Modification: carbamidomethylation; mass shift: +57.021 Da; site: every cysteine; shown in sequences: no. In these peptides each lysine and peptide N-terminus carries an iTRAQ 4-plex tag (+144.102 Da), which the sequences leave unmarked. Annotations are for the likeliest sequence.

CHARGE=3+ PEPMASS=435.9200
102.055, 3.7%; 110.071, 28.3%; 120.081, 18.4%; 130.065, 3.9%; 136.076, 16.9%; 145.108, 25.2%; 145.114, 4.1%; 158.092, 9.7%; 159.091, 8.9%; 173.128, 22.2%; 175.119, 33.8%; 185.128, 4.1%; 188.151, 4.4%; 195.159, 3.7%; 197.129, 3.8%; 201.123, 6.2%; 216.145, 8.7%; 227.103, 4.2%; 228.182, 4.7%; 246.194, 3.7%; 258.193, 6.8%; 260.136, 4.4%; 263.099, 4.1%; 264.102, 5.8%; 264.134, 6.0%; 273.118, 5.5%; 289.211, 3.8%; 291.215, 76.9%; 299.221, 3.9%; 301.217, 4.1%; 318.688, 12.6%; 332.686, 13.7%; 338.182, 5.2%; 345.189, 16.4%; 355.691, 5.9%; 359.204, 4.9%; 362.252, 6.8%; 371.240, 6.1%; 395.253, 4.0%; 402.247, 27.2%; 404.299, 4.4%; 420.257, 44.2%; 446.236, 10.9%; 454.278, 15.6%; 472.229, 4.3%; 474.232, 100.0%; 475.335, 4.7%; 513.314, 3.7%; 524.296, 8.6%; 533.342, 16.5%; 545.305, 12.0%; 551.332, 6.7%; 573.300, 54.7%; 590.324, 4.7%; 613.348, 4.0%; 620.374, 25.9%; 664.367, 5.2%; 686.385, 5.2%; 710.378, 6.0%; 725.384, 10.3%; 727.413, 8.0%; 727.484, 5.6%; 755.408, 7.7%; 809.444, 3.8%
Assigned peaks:
m/z 102.055: imm. E
m/z 145.108: tag ion
m/z 173.128: internal-LS-CO
m/z 188.151: a1+
m/z 201.123: internal-LS
m/z 216.145: b1+
m/z 291.215: y1+
m/z 345.189: b2+
m/z 402.247: y2-H2O+
m/z 420.257: y2+
m/z 446.236: a3+
m/z 474.232: b3+
m/z 533.342: y3+
m/z 545.305: a4+
m/z 573.300: b4+
m/z 620.374: y4+
m/z 686.385: b5+
m/z 755.408: b6-H2O+
Match: AEEVLSLEK 99%
Calculated mass: 1304.7431 Da; Bonds covered: 8 of 8; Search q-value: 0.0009; Source protein: Coiled-coil domain-containing protein 39 (Ccdc39, Q9D5Y1); Position in protein: 579-587; Species: Mus musculus; Observed mass: 1304.738 Da

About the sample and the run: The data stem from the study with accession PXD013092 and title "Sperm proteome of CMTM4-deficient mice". Derived from Mus musculus. Digested with trypsin. Instrument | Q Exactive.